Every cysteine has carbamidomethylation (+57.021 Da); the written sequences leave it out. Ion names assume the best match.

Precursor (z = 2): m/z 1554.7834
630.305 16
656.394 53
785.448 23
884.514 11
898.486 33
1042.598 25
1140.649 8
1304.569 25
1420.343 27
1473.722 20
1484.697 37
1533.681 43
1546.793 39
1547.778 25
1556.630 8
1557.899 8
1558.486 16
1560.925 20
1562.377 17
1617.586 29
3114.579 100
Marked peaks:
* 656.394 = b(6)
* 785.448 = b(7)
* 884.514 = b(8)
* 1042.598 = b(10)
Peptide call: SLVIKDEVGTPYPCESTITSDQLILDSK
P(correct): 0.60
Runners-up: none

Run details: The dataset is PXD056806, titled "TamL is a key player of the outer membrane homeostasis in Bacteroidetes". The sample is from Flavobacterium johnsoniae. Conditions of this sample: medium: CYE medium. Protein digestion was performed with trypsin. Instrument used: timsTOF Pro.